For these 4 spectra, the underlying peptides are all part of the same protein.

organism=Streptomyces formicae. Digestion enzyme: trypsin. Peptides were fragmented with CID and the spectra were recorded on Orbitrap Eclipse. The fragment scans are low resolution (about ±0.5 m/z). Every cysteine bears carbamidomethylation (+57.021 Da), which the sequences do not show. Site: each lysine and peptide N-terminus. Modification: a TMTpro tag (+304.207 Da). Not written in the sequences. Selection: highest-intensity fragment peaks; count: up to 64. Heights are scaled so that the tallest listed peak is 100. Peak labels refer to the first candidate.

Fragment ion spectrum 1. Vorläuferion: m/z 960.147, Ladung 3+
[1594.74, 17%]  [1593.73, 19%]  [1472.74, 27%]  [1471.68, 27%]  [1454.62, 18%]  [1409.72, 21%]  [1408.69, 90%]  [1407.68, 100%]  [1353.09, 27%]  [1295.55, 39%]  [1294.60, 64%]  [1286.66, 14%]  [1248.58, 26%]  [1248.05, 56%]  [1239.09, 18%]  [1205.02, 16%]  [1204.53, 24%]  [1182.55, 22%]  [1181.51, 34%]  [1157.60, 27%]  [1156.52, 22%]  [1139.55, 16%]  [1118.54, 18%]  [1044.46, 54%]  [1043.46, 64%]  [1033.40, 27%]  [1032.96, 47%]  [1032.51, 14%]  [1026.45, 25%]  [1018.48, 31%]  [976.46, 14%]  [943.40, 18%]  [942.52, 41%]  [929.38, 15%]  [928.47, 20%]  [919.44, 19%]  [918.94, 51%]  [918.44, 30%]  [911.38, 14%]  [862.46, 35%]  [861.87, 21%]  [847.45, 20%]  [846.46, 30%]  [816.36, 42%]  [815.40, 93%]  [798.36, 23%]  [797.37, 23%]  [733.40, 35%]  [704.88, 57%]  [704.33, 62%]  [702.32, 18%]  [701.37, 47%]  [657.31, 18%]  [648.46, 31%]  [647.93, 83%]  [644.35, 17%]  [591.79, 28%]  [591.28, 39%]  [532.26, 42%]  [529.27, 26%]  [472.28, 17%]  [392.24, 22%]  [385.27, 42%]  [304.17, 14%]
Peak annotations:
m/z 385.27: y3
m/z 472.28: y4
m/z 529.27: y5
m/z 644.35: y6
m/z 701.37: y7
m/z 815.40: y8
m/z 928.47: y9
m/z 1043.46: y10
m/z 1156.52: y11
m/z 1471.68: y14
m/z 392.24: b1
m/z 733.40: b4
m/z 846.46: b5
m/z 1018.48: b7
m/z 1181.51: b8
m/z 1294.60: b9
m/z 1407.68: b10
m/z 1593.73: b12
m/z 861.87: b13²⁺
m/z 918.94: b14²⁺
m/z 976.46: b15²⁺
m/z 1032.96: b16²⁺
m/z 1118.54: b18²⁺
m/z 1204.53: b20²⁺
m/z 1248.05: b21²⁺
m/z 1353.09: b23²⁺
m/z 798.36: y8-NH3
m/z 911.38: y9-NH3
m/z 1026.45: y10-NH3
m/z 1139.55: y11-NH3
m/z 1454.62: y14-NH3
m/z 797.37: b12²⁺ or y8-H2O
m/z 1239.09: b21-H2O²⁺ or b21-NH3²⁺
m/z 702.32: y7 iso1
m/z 816.36: y8 iso1
m/z 847.45: b5 iso1
m/z 929.38: y9 iso1
m/z 1044.46: y10 iso1
m/z 1182.55: b8 iso1
m/z 1295.55: b9 iso1
m/z 1408.69: b10 iso1
m/z 1472.74: y14 iso1
m/z 1594.74: b12 iso1
Best hit: SPEDIGDYLIGEEIDINGDGSPLR (99%)

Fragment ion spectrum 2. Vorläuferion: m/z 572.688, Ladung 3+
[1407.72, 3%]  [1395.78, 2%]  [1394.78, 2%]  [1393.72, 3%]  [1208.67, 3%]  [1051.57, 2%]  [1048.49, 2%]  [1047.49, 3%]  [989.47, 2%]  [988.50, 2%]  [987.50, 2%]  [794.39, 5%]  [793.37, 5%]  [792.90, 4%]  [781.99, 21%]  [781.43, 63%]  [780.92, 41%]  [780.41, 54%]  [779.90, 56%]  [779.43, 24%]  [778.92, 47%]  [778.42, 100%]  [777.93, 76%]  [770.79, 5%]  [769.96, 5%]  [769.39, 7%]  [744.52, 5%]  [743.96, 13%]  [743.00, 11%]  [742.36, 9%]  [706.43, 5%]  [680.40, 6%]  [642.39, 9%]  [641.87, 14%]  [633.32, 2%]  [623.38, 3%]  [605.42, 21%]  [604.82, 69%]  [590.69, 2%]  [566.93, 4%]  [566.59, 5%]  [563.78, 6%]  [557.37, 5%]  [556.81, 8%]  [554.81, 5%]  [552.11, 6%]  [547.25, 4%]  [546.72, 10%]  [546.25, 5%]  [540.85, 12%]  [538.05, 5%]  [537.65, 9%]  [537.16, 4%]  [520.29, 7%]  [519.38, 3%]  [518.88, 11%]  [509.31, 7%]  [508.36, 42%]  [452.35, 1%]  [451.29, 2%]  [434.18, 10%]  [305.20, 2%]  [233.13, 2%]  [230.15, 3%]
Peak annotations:
m/z 451.29: y1
m/z 508.36: y2
m/z 623.38: y3
m/z 680.40: y4
m/z 556.81: y5²⁺
m/z 641.87: y7²⁺
m/z 434.18: b1
m/z 518.88: b4²⁺
m/z 1208.67: b6
m/z 604.82: b6²⁺
m/z 566.93: p-H2O³⁺
m/z 509.31: y2 iso1
Best hit: EGIKGDGK (99%)

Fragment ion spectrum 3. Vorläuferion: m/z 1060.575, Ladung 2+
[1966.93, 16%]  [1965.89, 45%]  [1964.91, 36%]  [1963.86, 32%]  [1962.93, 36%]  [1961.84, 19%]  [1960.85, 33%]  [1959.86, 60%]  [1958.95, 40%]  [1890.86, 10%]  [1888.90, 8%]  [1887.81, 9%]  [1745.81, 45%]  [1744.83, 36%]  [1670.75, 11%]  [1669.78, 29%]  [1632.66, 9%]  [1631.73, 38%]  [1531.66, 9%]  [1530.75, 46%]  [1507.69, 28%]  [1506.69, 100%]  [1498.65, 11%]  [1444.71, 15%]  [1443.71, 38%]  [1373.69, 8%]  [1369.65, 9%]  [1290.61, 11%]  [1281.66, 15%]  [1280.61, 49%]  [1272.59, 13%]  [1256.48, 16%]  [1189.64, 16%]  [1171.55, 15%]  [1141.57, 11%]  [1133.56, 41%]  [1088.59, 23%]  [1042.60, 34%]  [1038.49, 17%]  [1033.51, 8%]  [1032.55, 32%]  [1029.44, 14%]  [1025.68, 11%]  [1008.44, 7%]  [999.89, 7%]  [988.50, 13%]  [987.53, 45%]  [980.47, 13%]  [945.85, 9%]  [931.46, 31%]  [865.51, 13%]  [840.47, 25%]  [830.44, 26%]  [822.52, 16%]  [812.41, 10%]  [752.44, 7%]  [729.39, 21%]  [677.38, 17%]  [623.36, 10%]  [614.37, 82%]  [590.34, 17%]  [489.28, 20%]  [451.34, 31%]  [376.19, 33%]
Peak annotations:
m/z 451.34: y1
m/z 614.37: y2
m/z 729.39: y3
m/z 830.44: y4
m/z 931.46: y5
m/z 1032.55: y6
m/z 1133.56: y7
m/z 1280.61: y8
m/z 1443.71: y9
m/z 1530.75: y10
m/z 1631.73: y11
m/z 1744.83: y12
m/z 376.19: b1
m/z 489.28: b2
m/z 590.34: b3
m/z 677.38: b4
m/z 840.47: b5
m/z 987.53: b6
m/z 1088.59: b7
m/z 1189.64: b8
m/z 1290.61: b9
m/z 1506.69: b11
m/z 1669.78: b12
m/z 822.52: b5-H2O
m/z 1171.55: b8-H2O
m/z 1272.59: b9-H2O
m/z 1373.69: b10-H2O
m/z 812.41: a5 or y4-H2O
m/z 988.50: b6 iso1
m/z 1033.51: y6 iso1
m/z 1281.66: y8 iso1
m/z 1444.71: y9 iso1
m/z 1507.69: b11 iso1
m/z 1531.66: y10 iso1
m/z 1632.66: y11 iso1
m/z 1670.75: b12 iso1
m/z 1745.81: y12 iso1
Best hit: ALTSYFTTTTDYK (99%)

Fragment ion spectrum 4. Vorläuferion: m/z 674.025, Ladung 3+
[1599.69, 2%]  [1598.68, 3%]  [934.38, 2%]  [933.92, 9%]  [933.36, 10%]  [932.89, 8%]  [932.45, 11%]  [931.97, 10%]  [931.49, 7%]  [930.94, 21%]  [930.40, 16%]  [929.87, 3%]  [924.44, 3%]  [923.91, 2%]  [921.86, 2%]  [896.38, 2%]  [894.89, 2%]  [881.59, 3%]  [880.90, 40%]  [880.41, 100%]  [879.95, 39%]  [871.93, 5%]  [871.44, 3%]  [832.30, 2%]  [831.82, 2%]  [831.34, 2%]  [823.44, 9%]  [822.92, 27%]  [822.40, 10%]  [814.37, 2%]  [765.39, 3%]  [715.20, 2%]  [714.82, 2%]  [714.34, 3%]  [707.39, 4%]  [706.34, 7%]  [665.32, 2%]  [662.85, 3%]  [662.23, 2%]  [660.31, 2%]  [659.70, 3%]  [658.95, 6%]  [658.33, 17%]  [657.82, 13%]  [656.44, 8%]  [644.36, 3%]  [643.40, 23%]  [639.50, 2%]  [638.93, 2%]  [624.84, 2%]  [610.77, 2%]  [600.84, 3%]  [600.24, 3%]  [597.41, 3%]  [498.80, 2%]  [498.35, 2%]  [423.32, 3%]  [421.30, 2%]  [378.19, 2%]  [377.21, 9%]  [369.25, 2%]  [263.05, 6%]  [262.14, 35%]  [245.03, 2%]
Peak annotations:
m/z 262.14: y2
m/z 377.21: y3
m/z 706.34: y6
m/z 498.35: b4²⁺
m/z 600.24: b6²⁺
m/z 658.33: b7²⁺
m/z 714.34: b8²⁺
m/z 822.92: b10²⁺
m/z 880.41: b11²⁺
m/z 378.19: y3 iso1
m/z 707.39: y6 iso1
Best hit: KGSNGFDLTDDSR (99%)

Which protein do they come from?
Neutral metalloproteinase (KY5_5585c, A0A291QGM5).

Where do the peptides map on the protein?
KGSNGFDLTDDSR (235-247), EGIKGDGK (305-312), SPEDIGDYLIGEEIDINGDGSPLR (396-419), ALTSYFTTTTDYK (496-508).

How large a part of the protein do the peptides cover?
58 of 542 residues; coverage 11%.